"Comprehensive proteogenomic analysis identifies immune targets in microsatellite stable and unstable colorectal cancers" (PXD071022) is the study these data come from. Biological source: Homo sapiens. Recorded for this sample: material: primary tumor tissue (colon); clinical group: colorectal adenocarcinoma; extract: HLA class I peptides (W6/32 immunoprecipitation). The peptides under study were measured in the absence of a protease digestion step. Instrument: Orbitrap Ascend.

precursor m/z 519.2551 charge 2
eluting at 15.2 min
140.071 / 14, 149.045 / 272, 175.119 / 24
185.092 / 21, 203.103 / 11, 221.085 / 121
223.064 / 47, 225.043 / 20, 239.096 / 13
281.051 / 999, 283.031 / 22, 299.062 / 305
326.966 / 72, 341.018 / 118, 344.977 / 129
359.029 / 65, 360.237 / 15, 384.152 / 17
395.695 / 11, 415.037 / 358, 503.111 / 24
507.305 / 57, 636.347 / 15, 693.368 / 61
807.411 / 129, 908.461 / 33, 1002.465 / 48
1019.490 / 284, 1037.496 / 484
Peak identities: y_1 (175.119), a_2 (203.103), y_3 (360.237), b_4-H2O (384.152), y_7-NH3++ (395.695), y_4 (507.305), y_5 (636.347), y_6 (693.368), y_7 (807.411), y_8 (908.461), precursor (1037.496)
First choice: ETNGEFGKR, probability 90%
PTMs: none; Calculated mass: 1036.4938 Da; Error: +1.8 ppm; Explained intensity: 23%; Bonds covered: 7 of 8; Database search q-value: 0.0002; Source protein: Heterogeneous nuclear ribonucleoprotein K (HNRNPK, P61978); Organism: Homo sapiens; Measured neutral mass: 1036.496 Da; Order taken from the database: G7-K8